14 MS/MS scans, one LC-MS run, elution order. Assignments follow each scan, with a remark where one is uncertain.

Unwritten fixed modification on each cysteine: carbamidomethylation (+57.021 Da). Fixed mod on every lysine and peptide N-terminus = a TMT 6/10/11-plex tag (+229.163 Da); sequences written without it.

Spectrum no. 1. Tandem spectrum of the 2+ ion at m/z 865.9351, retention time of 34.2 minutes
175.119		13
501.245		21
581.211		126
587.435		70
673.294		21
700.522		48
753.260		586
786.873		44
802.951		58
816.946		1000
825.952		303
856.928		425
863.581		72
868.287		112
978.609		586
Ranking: {"KIYN(+0.98)GDY(+79.97)YR": "uncertain"}
Peak identities:
175.119		13 <y1+>
501.245		21 <n/a>
581.211		126 <y3+>
587.435		70 <b1+>
673.294		21 <n/a>
700.522		48 <b2+>
753.260		586 <y5+>
786.873		44 <n/a>
802.951		58 <n/a>
816.946		1000 <parent-H3PO4++>
825.952		303 <n/a>
856.928		425 <parent-H2O++>
863.581		72 <b3+>
868.287		112 <y6+>
978.609		586 <b4+>

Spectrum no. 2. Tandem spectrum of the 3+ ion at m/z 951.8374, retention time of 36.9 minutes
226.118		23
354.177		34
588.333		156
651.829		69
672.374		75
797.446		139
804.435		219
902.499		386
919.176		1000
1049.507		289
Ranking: {"RSDSASSEPVGIY(+79.97)QGFEKK via the M+1 peak": "uncertain"}
Peak identities:
226.118		23 <n/a>
354.177		34 <n/a>
588.333		156 <b3+>
651.829		69 <b11++>
672.374		75 <n/a>
797.446		139 <n/a>
804.435		219 <y9++>
902.499		386 <y11++>
919.176		1000 <n/a>
1049.507		289 <b8+>

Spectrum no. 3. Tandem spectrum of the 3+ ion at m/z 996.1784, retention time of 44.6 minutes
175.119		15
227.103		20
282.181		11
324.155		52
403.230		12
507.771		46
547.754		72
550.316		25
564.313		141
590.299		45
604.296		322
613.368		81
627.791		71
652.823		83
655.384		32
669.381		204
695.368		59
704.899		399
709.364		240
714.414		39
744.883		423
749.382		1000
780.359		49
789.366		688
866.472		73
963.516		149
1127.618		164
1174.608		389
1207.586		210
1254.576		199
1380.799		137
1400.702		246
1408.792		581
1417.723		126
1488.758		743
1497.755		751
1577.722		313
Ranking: {"AGRHEY(+79.97)ALPLAPPEPEYATPIVER via the M+1 peak": "probable"}
Calculated monoisotopic mass: 2984.5000 Da | Source protein: Discoidin, CUB and LCCL domain-containing protein 1 (DCBLD1, Q8N8Z6) | Position in protein: 584-607
Peak identities:
175.119		15 <y1+>
227.103		20 <int. PE>
282.181		11 <int. ALP>
324.155		52 <int. PPE>
403.230		12 <y3+>
507.771		46 <n/a>
547.754		72 <b7++>
550.316		25 <n/a>
564.313		141 <n/a>
590.299		45 <n/a>
604.296		322 <b8++>
613.368		81 <y5+>
627.791		71 <n/a>
652.823		83 <b9++>
655.384		32 <n/a>
669.381		204 <n/a>
695.368		59 <n/a>
704.899		399 <n/a>
709.364		240 <b10++>
714.414		39 <y6+>
744.883		423 <b11++>
749.382		1000 <y13++>
780.359		49 <n/a>
789.366		688 <n/a>
866.472		73 <n/a>
963.516		149 <n/a>
1127.618		164 <n/a>
1174.608		389 <y10+>
1207.586		210 <b8+>
1254.576		199 <n/a>
1380.799		137 <n/a>
1400.702		246 <y12+>
1408.792		581 <n/a>
1417.723		126 <b10+>
1488.758		743 <b11+>
1497.755		751 <y13+>
1577.722		313 <n/a>

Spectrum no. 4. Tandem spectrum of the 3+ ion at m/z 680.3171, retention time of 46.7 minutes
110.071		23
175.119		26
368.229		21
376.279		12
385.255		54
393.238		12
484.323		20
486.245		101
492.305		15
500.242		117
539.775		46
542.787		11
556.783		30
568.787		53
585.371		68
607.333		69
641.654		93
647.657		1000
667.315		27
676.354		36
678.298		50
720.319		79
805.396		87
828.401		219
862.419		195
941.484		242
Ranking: {"YVDS(+79.97)EGHLY(+79.97)TVPIR via the M+1 peak": "secure"}
Calculated monoisotopic mass: 2036.9213 Da | Source protein: Caveolin-1 (CAV1, Q03135) | Position in protein: 6-19
Peak identities:
110.071		23 <imm H>
175.119		26 <y1+>
368.229		21 <y3-NH3+>
376.279		12 <n/a>
385.255		54 <y3+>
393.238		12 <n/a>
484.323		20 <y4+>
486.245		101 <n/a>
492.305		15 <b2+>
500.242		117 <b7-H3PO4++>
539.775		46 <y8++>
542.787		11 <n/a>
556.783		30 <b8-H3PO4++>
568.787		53 <n/a>
585.371		68 <y5+>
607.333		69 <b3+>
641.654		93 <n/a>
647.657		1000 <n/a>
667.315		27 <y11-H3PO4++>
676.354		36 <b4-H3PO4+>
678.298		50 <b9-H3PO4++>
720.319		79 <n/a>
805.396		87 <b5-H3PO4+>
828.401		219 <y6+>
862.419		195 <b6-H3PO4+>
941.484		242 <y7+>

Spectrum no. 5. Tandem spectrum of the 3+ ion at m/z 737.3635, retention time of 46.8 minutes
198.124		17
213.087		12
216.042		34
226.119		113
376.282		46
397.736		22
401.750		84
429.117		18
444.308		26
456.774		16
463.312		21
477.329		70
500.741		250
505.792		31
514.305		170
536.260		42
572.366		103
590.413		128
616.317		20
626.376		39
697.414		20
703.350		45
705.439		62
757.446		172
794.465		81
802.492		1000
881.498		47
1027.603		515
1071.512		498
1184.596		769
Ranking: {"AAEDSPY(+79.97)WVSPAYSK via the M+1 peak": "probable"}
Calculated monoisotopic mass: 2208.0546 Da | Source protein: WD repeat-containing protein 70 (WDR70, Q9NW82) | Position in protein: 612-626
Peak identities:
198.124		17 <n/a>
213.087		12 <n/a>
216.042		34 <imm Y(ph)>
226.119		113 <n/a>
376.282		46 <y1+>
397.736		22 <y5++>
401.750		84 <n/a>
429.117		18 <n/a>
444.308		26 <n/a>
456.774		16 <n/a>
463.312		21 <y2+>
477.329		70 <n/a>
500.741		250 <n/a>
505.792		31 <n/a>
514.305		170 <n/a>
536.260		42 <n/a>
572.366		103 <n/a>
590.413		128 <n/a>
616.317		20 <b4+>
626.376		39 <y3+>
697.414		20 <y4+>
703.350		45 <b5+>
705.439		62 <n/a>
757.446		172 <n/a>
794.465		81 <y5+>
802.492		1000 <n/a>
881.498		47 <y6+>
1027.603		515 <n/a>
1071.512		498 <n/a>
1184.596		769 <n/a>

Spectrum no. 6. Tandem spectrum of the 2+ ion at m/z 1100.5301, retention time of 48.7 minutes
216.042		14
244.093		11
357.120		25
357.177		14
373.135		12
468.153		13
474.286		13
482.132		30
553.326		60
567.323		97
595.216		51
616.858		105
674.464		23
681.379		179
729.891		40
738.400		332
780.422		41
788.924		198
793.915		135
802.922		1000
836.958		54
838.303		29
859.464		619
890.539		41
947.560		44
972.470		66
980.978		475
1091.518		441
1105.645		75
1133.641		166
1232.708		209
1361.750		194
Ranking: {"SKESGWVENEIY(+79.97)GY via the M+1 peak": "probable"}
Calculated monoisotopic mass: 2198.0339 Da | Source protein: Layilin (LAYN, Q6UX15) | Position in protein: 369-382
Peak identities:
216.042		14 <imm Y(ph)>
244.093		11 <int. EN>
357.120		25 <int. IY(+79.97)>
357.177		14 <int. NEI>
373.135		12 <int. ENE>
468.153		13 <n/a>
474.286		13 <n/a>
482.132		30 <y3+>
553.326		60 <n/a>
567.323		97 <n/a>
595.216		51 <y4+>
616.858		105 <b7++>
674.464		23 <b2+>
681.379		179 <b8++>
729.891		40 <b9-NH3++>
738.400		332 <b9++>
780.422		41 <n/a>
788.924		198 <n/a>
793.915		135 <b10-H2O++>
802.922		1000 <b10++>
836.958		54 <n/a>
838.303		29 <y6+>
859.464		619 <b11++>
890.539		41 <b4+>
947.560		44 <b5+>
972.470		66 <b12-NH3++>
980.978		475 <b12++>
1091.518		441 <parent-NH3++>
1105.645		75 <a6+>
1133.641		166 <b6+>
1232.708		209 <b7+>
1361.750		194 <b8+>

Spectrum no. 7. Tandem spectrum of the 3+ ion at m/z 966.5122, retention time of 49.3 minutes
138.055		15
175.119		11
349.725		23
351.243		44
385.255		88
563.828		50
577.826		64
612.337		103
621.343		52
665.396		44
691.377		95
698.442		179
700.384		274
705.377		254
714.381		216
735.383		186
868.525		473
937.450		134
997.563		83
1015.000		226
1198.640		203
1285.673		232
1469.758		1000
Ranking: {"NKPY(+79.97)ISWPSSGGSEPSVTVPLR via the M+1 peak": "probable"}
Calculated monoisotopic mass: 2895.4938 Da | Source protein: Serine/threonine-protein kinase MRCK beta (CDC42BPB, Q9Y5S2) | Position in protein: 1635-1656
Peak identities:
138.055		15 <n/a>
175.119		11 <y1+>
349.725		23 <n/a>
351.243		44 <b2++>
385.255		88 <y3+>
563.828		50 <n/a>
577.826		64 <b5++>
612.337		103 <b6-H2O++>
621.343		52 <b6++>
665.396		44 <n/a>
691.377		95 <n/a>
698.442		179 <n/a>
700.384		274 <n/a>
705.377		254 <b7-H2O++>
714.381		216 <b7++>
735.383		186 <y15++>
868.525		473 <y8+>
937.450		134 <n/a>
997.563		83 <y9+>
1015.000		226 <b14++>
1198.640		203 <y12+>
1285.673		232 <y13+>
1469.758		1000 <y15+>

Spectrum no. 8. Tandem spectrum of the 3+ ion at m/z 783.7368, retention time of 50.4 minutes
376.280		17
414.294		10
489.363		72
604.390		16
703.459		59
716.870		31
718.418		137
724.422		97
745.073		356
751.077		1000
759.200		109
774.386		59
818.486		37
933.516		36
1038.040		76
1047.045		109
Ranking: {"AIY(+79.97)S(+79.97)SFKDDVDLK via the M+1 peak": "uncertain", "AIY(+79.97)SS(+79.97)FKDDVDLK via the M+1 peak": "uncertain"}
Source protein: Kin of IRRE-like protein 1 (KIRREL1, Q96J84) | Position in protein: 570-582
Peak identities for the leading candidate:
376.280		17 <y1+>
414.294		10 <b2+>
489.363		72 <y2+>
604.390		16 <y3+>
703.459		59 <y4+>
716.870		31 <b8-H3PO4++>
718.418		137 <n/a>
724.422		97 <n/a>
745.073		356 <n/a>
751.077		1000 <n/a>
759.200		109 <n/a>
774.386		59 <b9-H3PO4++>
818.486		37 <y5+>
933.516		36 <y6+>
1038.040		76 <n/a>
1047.045		109 <n/a>

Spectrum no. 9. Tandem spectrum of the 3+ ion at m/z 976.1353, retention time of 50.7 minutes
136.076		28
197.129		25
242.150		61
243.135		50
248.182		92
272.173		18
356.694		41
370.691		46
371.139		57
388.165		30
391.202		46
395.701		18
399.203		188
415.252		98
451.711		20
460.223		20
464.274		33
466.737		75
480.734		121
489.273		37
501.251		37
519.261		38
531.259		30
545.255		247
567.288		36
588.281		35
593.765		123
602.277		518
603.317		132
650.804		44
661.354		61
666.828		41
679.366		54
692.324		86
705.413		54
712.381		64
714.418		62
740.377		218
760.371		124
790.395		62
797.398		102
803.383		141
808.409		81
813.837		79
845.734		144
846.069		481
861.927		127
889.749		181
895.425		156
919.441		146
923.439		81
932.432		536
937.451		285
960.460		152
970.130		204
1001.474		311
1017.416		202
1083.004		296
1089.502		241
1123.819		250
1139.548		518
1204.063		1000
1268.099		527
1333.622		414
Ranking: {"MQNHGYENPTY(+79.97)KYLEQMQI via the M+1 peak": "probable", "MQNHGYENPTYKY(+79.97)LEQMQI via the M+1 peak": "outside chance"}
Calculated monoisotopic mass: 2924.3644 Da | Source protein: Amyloid beta precursor like protein 2 (APLP2, Q06481) | Position in protein: 745-763
Peak identities for the leading candidate:
136.076		28 <imm Y>
197.129		25 <n/a>
242.150		61 <y2-H2O+>
243.135		50 <y2-NH3+>
248.182		92 <n/a>
272.173		18 <n/a>
356.694		41 <n/a>
370.691		46 <b4++>
371.139		57 <n/a>
388.165		30 <int. QMQ>
391.202		46 <y3+>
395.701		18 <n/a>
399.203		188 <b5++>
415.252		98 <n/a>
451.711		20 <n/a>
460.223		20 <n/a>
464.274		33 <n/a>
466.737		75 <n/a>
480.734		121 <b6++>
489.273		37 <b2+>
501.251		37 <y4-H2O+>
519.261		38 <y4+>
531.259		30 <n/a>
545.255		247 <b7++>
567.288		36 <n/a>
588.281		35 <n/a>
593.765		123 <b8-NH3++>
602.277		518 <b8++>
603.317		132 <b3+>
650.804		44 <b9++>
661.354		61 <n/a>
666.828		41 <n/a>
679.366		54 <n/a>
692.324		86 <b10-H2O++>
705.413		54 <n/a>
712.381		64 <a4+>
714.418		62 <n/a>
740.377		218 <b4+>
760.371		124 <n/a>
790.395		62 <n/a>
797.398		102 <b5+>
803.383		141 <n/a>
808.409		81 <n/a>
813.837		79 <b11-H2O++>
845.734		144 <n/a>
846.069		481 <n/a>
861.927		127 <y11++>
889.749		181 <n/a>
895.425		156 <n/a>
919.441		146 <n/a>
923.439		81 <n/a>
932.432		536 <n/a>
937.451		285 <n/a>
960.460		152 <b6+>
970.130		204 <parent-NH3+++>
1001.474		311 <b12++>
1017.416		202 <n/a>
1083.004		296 <b13++>
1089.502		241 <b7+>
1123.819		250 <n/a>
1139.548		518 <b14++>
1204.063		1000 <b15++>
1268.099		527 <b16++>
1333.622		414 <b17++>

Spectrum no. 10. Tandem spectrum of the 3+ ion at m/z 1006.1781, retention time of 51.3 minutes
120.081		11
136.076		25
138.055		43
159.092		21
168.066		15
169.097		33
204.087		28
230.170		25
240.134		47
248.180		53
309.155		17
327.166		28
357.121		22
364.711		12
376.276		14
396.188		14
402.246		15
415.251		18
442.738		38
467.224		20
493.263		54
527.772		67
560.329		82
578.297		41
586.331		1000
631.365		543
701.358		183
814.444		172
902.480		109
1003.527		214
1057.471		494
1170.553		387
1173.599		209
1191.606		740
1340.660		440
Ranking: {"AASTAPSSTSTPAASSAGLIY(+79.97)IDPSNLR via the M+1 peak": "probable"}
Calculated monoisotopic mass: 3014.4801 Da | Source protein: E3 ubiquitin-protein ligase UBR5 (UBR5, O95071) | Position in protein: 1726-1753
Peak identities:
120.081		11 <n/a>
136.076		25 <imm Y>
138.055		43 <n/a>
159.092		21 <n/a>
168.066		15 <n/a>
169.097		33 <int. AP>
204.087		28 <n/a>
230.170		25 <cleaved tag>
240.134		47 <int. PAA>
248.180		53 <n/a>
309.155		17 <n/a>
327.166		28 <int. PAAS>
357.121		22 <int. IY(+79.97)>
364.711		12 <n/a>
376.276		14 <n/a>
396.188		14 <n/a>
402.246		15 <y3+>
415.251		18 <n/a>
442.738		38 <n/a>
467.224		20 <n/a>
493.263		54 <n/a>
527.772		67 <n/a>
560.329		82 <b4+>
578.297		41 <n/a>
586.331		1000 <y5+>
631.365		543 <b5+>
701.358		183 <y6+>
814.444		172 <y7+>
902.480		109 <b8+>
1003.527		214 <b9+>
1057.471		494 <y8+>
1170.553		387 <y9+>
1173.599		209 <b11-H2O+>
1191.606		740 <b11+>
1340.660		440 <y11+>

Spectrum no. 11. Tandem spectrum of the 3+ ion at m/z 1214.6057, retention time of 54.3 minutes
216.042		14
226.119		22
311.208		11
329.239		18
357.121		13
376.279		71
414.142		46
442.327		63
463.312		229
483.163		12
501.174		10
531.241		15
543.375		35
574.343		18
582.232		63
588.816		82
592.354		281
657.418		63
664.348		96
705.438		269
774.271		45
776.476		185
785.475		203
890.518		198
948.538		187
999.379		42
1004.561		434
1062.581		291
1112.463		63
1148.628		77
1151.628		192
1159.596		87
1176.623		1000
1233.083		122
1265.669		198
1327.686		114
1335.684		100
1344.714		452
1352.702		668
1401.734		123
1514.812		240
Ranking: {"VITNQYNNPAGLY(+79.97)SSENISNFNNALESK via the M+2 peak": "uncertain", "VITNQYNNPAGLYS(+79.97)SENISNFNNALESK via the M+2 peak": "outside chance", "VITNQYNNPAGLYSS(+79.97)ENISNFNNALESK via the M+2 peak": "outside chance"}
Source protein: PDZ and LIM domain protein 1 (PDLIM1, O00151) | Position in protein: 139-166
Peak identities for the leading candidate:
216.042		14 <imm Y(ph)>
226.119		22 <int. PAG>
311.208		11 <n/a>
329.239		18 <b1+>
357.121		13 <int. LY(+79.97)>
376.279		71 <y1+>
414.142		46 <int. GLY(+79.97)>
442.327		63 <b2+>
463.312		229 <y2+>
483.163		12 <n/a>
501.174		10 <int. GLY(+79.97)S>
531.241		15 <n/a>
543.375		35 <b3+>
574.343		18 <y3-H2O+>
582.232		63 <int. PAGLY(+79.97)>
588.816		82 <n/a>
592.354		281 <y3+>
657.418		63 <b4+>
664.348		96 <n/a>
705.438		269 <y4+>
774.271		45 <n/a>
776.476		185 <y5+>
785.475		203 <b5+>
890.518		198 <y6+>
948.538		187 <b6+>
999.379		42 <n/a>
1004.561		434 <y7+>
1062.581		291 <b7+>
1112.463		63 <n/a>
1148.628		77 <a8+>
1151.628		192 <y8+>
1159.596		87 <b8-NH3+>
1176.623		1000 <b8+>
1233.083		122 <n/a>
1265.669		198 <y9+>
1327.686		114 <b10-NH3+>
1335.684		100 <y10-NH3+>
1344.714		452 <b10+>
1352.702		668 <y10+>
1401.734		123 <b11+>
1514.812		240 <b12+>

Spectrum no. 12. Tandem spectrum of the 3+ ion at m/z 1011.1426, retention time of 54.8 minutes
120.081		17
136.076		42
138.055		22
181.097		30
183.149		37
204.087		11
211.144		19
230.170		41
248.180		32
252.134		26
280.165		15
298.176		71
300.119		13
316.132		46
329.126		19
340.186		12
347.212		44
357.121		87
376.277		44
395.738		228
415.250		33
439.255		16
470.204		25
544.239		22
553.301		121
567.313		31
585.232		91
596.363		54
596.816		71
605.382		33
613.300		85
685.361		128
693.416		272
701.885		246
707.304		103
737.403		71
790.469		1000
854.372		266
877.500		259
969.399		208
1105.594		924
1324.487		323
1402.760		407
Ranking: {"Y(+79.97)AYFN(+0.98)GCSSPTAPLSPMSPPGYK": "probable"}
Calculated monoisotopic mass: 3030.3950 Da | Source protein: Gap junction alpha-1 protein (GJA1, P17302) | Position in protein: 265-287
Peak identities:
120.081		17 <imm F>
136.076		42 <imm Y>
138.055		22 <n/a>
181.097		30 <n/a>
183.149		37 <int. PL-CO>
204.087		11 <n/a>
211.144		19 <int. PL>
230.170		41 <cleaved tag>
248.180		32 <n/a>
252.134		26 <int. PPG>
280.165		15 <int. PLS-H2O>
298.176		71 <int. PLS>
300.119		13 <n/a>
316.132		46 <int. SPM>
329.126		19 <n/a>
340.186		12 <n/a>
347.212		44 <y4++>
357.121		87 <n/a>
376.277		44 <y1+>
395.738		228 <y5++>
415.250		33 <n/a>
439.255		16 <y6++>
470.204		25 <n/a>
544.239		22 <b2+>
553.301		121 <y8++>
567.313		31 <int. PTAPLS>
585.232		91 <n/a>
596.363		54 <y3+>
596.816		71 <y9++>
605.382		33 <n/a>
613.300		85 <int. PLSPMS>
685.361		128 <n/a>
693.416		272 <y4+>
701.885		246 <y11++>
707.304		103 <b3+>
737.403		71 <y12++>
790.469		1000 <y5+>
854.372		266 <b4+>
877.500		259 <y6+>
969.399		208 <b5+>
1105.594		924 <y8+>
1324.487		323 <n/a>
1402.760		407 <y11+>

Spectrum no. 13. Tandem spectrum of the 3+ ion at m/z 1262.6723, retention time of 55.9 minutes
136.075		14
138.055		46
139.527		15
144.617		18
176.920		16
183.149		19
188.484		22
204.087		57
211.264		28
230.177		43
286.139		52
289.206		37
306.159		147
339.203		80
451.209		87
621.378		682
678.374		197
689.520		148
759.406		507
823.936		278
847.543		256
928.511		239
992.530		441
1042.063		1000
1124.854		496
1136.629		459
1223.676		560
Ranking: {"SKSATLLY(+79.97)DQPLQVFTGSSSSSDLISGTK via the M+1 peak": "favoured"}
Peak identities:
136.075		14 <imm Y>
138.055		46 <n/a>
139.527		15 <n/a>
144.617		18 <n/a>
176.920		16 <n/a>
183.149		19 <n/a>
188.484		22 <n/a>
204.087		57 <n/a>
211.264		28 <n/a>
230.177		43 <n/a>
286.139		52 <n/a>
289.206		37 <a1+>
306.159		147 <n/a>
339.203		80 <int. QPL>
451.209		87 <n/a>
621.378		682 <y4+>
678.374		197 <n/a>
689.520		148 <n/a>
759.406		507 <b9++>
823.936		278 <n/a>
847.543		256 <y6+>
928.511		239 <b12++>
992.530		441 <b13++>
1042.063		1000 <b14++>
1124.854		496 <n/a>
1136.629		459 <y9+>
1223.676		560 <y10+>

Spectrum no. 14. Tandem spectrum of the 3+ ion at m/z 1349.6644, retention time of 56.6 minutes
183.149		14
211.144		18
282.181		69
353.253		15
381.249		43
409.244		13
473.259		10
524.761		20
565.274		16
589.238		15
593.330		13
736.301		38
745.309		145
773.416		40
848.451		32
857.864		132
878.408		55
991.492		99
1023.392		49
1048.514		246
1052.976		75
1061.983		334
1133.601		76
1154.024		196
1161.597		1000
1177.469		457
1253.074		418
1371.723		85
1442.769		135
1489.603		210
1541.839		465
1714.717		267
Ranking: {"ENSGSSSIGIPIAVPTPSPPTIGPAPGSAPGSQY(+79.97)GTMTR via the M+1 peak": "probable"}
Calculated monoisotopic mass: 4044.9707 Da | Source protein: Isoform 2 of Abl interactor 1 (ABI1, Q8IZP0-2) | Position in protein: 245-283
Peak identities:
183.149		14 <int. IP-CO>
211.144		18 <int. IP>
282.181		69 <int. PIA>
353.253		15 <n/a>
381.249		43 <int. IGIP>
409.244		13 <int. PPTI>
473.259		10 <b2+>
524.761		20 <n/a>
565.274		16 <y5+>
589.238		15 <y10++>
593.330		13 <int. PSPPTI>
736.301		38 <y14-H2O++>
745.309		145 <y14++>
773.416		40 <n/a>
848.451		32 <n/a>
857.864		132 <y17++>
878.408		55 <b7+>
991.492		99 <b8+>
1023.392		49 <y8+>
1048.514		246 <b9+>
1052.976		75 <y21-H2O++>
1061.983		334 <y21++>
1133.601		76 <a10+>
1154.024		196 <y23++>
1161.597		1000 <b10+>
1177.469		457 <y10+>
1253.074		418 <y25++>
1371.723		85 <b12+>
1442.769		135 <b13+>
1489.603		210 <y14+>
1541.839		465 <b14+>
1714.717		267 <y17+>

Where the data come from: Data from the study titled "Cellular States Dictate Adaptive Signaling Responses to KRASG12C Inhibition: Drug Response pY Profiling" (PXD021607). Species of origin: Homo sapiens. Experimental condition: material: KRAS G12C lung cancer cell lines; genotype: KRAS G12C; extract: phosphotyrosine peptide enrichment (anti-pY-1000 and IMAC). Proteolytic enzyme: trypsin. Mass spectrometer: Q Exactive.